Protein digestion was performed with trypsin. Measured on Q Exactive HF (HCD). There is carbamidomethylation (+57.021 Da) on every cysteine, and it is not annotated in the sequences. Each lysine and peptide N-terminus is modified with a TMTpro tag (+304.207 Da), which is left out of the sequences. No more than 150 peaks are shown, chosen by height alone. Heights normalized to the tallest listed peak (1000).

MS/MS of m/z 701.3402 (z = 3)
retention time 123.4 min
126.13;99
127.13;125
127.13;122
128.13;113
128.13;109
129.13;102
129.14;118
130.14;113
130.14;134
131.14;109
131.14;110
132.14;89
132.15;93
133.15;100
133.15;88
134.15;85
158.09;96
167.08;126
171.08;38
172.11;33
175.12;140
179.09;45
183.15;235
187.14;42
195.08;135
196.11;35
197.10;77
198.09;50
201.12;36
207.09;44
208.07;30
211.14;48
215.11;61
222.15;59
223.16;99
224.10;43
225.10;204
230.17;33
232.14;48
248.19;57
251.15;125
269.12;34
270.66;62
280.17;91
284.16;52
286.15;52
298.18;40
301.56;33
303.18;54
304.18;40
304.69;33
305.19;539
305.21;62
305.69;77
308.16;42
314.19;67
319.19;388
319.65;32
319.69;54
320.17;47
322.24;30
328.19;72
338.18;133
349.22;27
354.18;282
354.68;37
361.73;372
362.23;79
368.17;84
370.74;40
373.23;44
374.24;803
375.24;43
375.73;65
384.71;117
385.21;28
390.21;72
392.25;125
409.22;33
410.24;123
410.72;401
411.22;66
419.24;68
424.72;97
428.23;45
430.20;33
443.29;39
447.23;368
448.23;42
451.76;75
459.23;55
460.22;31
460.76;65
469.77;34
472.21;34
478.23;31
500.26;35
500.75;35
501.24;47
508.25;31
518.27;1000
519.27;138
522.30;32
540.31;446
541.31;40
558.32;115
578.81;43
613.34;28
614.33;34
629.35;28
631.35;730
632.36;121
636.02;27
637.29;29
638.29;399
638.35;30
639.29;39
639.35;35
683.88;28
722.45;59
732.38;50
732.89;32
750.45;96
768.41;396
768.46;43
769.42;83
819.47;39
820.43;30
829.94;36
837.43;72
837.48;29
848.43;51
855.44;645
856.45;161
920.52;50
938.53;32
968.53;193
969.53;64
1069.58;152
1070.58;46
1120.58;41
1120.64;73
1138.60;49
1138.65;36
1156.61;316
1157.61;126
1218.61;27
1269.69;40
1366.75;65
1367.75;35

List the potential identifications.
S[Phospho]PS[Phospho]PISTLSHLAGSAGR (0.99)

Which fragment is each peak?
126.13 = tag reporter | 127.13 = tag reporter | 127.13 = tag reporter | 128.13 = tag reporter | 128.13 = tag reporter | 129.13 = tag reporter | 129.14 = tag reporter | 130.14 = tag reporter | 130.14 = tag reporter | 131.14 = tag reporter | 131.14 = tag reporter | 132.14 = tag reporter | 132.15 = tag reporter | 133.15 = tag reporter | 133.15 = tag reporter | 134.15 = tag reporter | 158.09 = y1-17 | 175.12 = y1 | 183.15 = internal PI-28 | 197.10 = internal SH-28 | 201.12 = internal IS | 207.09 = internal SH-18 | 211.14 = internal PI | 215.11 = y2-17 | 223.16 = internal HL-28 | 225.10 = internal SH | 232.14 = y2 | 251.15 = internal HL | 280.17 = internal PIS-18 | 286.15 = y3-17 | 298.18 = internal PIS | 303.18 = y3 | 305.21 = tag ion | 320.17 = internal LSH-18 | 338.18 = internal LSH | 384.71 = y8(2+) | 385.21 = y8(2+) M+1 | 390.21 = y4 | 409.22 = internal SHLA | 428.23 = y9(2+) | 430.20 = y5-17 | 447.23 = y5 | 448.23 = y5 M+1 | 472.21 = b1 | 500.26 = y6-18 | 501.24 = y6-17 | 518.27 = y6 | 519.27 = y6 M+1 | 578.81 = y12(2+) | 613.34 = y7-18 | 614.33 = y7-17 | 631.35 = y7 | 632.36 = y7 M+1 | 638.29 = b3-98 | 639.29 = b3-98 M+1 | 683.88 = y14(2+) | 768.41 = y8 | 769.42 = y8 M+1 | 837.43 = y9-18 | 848.43 = b5-98 | 855.44 = y9 | 856.45 = y9 M+1 | 968.53 = y10 | 969.53 = y10 M+1 | 1069.58 = y11 | 1070.58 = y11 M+1 | 1138.60 = y12-18 | 1156.61 = y12 | 1157.61 = y12 M+1 | 1269.69 = y13 | 1366.75 = y14 | 1367.75 = y14 M+1

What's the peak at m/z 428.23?
m/z 428.23 corresponds to y9(2+), i.e. the last 9 residues (SHLAGSAGR), charge 2+.

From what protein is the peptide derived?
Metabotropic glutamate receptor 5 (Grm5, Q3UVX5), residues 1014 to 1030.

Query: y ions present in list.
y1, y2, y3, y4, y5, y6, y7, y8, y9, y10, y11, y12, y13 and y14.